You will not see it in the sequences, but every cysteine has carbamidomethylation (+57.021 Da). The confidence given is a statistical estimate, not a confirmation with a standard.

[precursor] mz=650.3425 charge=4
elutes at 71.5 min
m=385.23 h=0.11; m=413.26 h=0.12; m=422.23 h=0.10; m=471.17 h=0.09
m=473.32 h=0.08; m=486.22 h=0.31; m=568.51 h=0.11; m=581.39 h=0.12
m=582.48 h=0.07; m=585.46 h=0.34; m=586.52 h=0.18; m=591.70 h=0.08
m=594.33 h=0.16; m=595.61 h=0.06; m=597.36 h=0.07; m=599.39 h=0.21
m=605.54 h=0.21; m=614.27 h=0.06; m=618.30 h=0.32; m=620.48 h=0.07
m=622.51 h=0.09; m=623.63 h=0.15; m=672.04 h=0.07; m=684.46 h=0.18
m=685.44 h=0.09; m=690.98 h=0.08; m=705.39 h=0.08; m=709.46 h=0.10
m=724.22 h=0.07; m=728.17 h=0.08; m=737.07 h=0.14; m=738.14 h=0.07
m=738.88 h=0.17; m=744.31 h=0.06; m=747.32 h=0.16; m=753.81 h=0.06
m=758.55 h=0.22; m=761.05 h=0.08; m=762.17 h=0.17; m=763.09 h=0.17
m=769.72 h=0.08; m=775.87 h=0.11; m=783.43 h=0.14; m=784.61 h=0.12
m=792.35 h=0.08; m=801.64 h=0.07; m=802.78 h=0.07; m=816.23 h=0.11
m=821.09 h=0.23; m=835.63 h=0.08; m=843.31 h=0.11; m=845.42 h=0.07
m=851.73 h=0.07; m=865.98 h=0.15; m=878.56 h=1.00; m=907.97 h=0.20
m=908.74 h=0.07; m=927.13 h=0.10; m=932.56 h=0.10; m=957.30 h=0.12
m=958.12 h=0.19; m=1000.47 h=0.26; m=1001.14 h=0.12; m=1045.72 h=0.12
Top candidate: RQSPVNIETSHMIFDPFLTPLR (confidence 90%)
Modifications: none | Calculated mass: 2597.3424 Da | Mass error: -0.6 ppm | Explained intensity: 32% | Cleavages seen: 8 of 21 | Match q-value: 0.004 | Measured neutral mass: 2597.341 Da
Assigned peaks:
385.23,y3
486.22,y4
599.39,y5
843.31,y7
690.98,b12++
747.32,b13++
821.09,b14++
878.56,b15++
927.13,b16++
618.30,b16+++
1000.47,b17++

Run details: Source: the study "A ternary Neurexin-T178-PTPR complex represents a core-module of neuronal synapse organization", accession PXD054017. Species listed for the study: Mus musculus and Rattus norvegicus. The sample: material: brain membrane fraction; treatment: affinity purification with anti-NRX1-3; method: Orbitrap Elite, CID top10. Protease for the digest: trypsin. Fragments were measured at unit resolution, so match them within 0.5 m/z.